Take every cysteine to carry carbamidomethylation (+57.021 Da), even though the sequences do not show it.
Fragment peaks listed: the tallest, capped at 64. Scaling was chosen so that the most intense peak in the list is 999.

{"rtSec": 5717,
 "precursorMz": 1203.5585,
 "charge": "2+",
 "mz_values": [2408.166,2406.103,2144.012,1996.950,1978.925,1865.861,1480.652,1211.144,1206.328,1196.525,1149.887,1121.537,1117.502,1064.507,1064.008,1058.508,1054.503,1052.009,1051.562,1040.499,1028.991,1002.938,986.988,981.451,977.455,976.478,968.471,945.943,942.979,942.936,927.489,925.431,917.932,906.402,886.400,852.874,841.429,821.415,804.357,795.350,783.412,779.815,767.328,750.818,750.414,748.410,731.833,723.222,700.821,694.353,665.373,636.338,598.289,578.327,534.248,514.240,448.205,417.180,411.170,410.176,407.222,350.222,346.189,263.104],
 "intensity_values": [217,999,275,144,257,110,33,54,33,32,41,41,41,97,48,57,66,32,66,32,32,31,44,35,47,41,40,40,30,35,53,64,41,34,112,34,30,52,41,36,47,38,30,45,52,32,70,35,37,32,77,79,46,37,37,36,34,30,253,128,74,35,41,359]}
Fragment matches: 263.104 = y2; 350.222 = b3; 410.176 = y3; 636.338 = y5; 783.412 = y6; 1064.008 = b18-NH3²⁺; 1064.507 = b18-NH3²⁺+i; 1117.502 = b9; 1865.861 = b16-H2O; 1978.925 = b17-H2O; 1996.950 = b17; 2144.012 = b18; 2406.103 = precursor
First choice: LVHDDIM(ox)NYNTFSGFLLFPM(ox), fairly confident
Modified residues: oxidation on M7 and oxidation on M20; Mass error: -2.0 ppm; Bond coverage: 6 of 19; Source protein: Complement C1q-like protein 2 (LOC115171124, A0A673WHS9); Protein positions: 219-238; Measured neutral mass: 2405.102 Da

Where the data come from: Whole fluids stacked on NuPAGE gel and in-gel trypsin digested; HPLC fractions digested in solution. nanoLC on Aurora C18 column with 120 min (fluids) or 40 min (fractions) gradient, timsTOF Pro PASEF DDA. The proteins were cleaved with trypsin. These spectra were measured on timsTOF Pro.